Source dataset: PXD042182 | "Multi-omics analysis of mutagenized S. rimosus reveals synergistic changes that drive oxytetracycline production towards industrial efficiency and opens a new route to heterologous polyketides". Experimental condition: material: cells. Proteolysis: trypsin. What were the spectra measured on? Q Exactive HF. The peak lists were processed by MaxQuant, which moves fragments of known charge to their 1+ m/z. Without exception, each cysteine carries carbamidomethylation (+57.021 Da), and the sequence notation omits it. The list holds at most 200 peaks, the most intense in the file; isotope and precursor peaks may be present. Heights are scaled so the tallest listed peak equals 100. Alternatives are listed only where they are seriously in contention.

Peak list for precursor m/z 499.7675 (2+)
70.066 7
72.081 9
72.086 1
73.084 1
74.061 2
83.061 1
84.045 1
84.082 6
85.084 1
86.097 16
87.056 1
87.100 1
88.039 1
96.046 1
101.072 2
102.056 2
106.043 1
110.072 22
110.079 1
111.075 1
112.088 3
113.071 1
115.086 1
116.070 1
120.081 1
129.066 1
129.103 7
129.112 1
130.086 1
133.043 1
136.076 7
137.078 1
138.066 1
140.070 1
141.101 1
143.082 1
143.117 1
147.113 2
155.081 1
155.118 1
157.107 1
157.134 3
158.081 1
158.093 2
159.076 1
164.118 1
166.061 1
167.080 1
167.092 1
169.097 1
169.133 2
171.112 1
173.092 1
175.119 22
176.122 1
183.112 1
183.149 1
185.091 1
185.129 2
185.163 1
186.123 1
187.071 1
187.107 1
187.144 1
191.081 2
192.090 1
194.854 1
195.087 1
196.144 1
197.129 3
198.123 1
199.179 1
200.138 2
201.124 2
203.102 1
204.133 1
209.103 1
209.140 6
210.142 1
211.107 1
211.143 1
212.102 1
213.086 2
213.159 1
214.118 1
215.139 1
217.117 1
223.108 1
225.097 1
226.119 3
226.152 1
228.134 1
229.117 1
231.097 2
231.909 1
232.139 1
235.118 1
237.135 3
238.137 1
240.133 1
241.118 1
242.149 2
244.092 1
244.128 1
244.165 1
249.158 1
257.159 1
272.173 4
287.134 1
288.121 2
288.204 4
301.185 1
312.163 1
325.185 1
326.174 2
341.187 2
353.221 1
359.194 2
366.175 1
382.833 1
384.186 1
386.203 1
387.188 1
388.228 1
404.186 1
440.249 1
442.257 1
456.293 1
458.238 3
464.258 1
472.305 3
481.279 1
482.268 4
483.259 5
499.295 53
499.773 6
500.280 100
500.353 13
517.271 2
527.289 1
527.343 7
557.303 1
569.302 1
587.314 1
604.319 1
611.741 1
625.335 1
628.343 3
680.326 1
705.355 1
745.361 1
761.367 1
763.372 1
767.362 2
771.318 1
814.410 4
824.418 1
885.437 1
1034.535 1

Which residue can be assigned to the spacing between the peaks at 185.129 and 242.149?
The spacing of 57.020 matches glycine (G), whose residue mass is 57.021.

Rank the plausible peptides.
LAGEAVPEGR, very high

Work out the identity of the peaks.
y1 at 175.119, y2 at 232.139, y4 at 458.238, y5 at 557.303, y6 at 628.343, y8 at 814.410, y9 at 885.437, b2 at 185.129, b3 at 242.149, b9 at 824.418, y1-H2O at 157.107, y1-NH3 at 158.093, a2 at 157.134, VPE internal at 326.174, immonium P at 70.066, immonium V at 72.081, immonium E-H2O at 84.045, immonium L/I at 86.097, immonium E at 102.056, immonium R-NH3 at 112.088, immonium R at 129.112, immonium V iso1 at 73.084, immonium L/I iso1 at 87.100, y1 iso1 at 176.122

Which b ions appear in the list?
b2, b3 and b9.

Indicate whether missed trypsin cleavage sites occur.
There are none.

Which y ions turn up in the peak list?
y1, y2, y4, y5, y6, y8 and y9.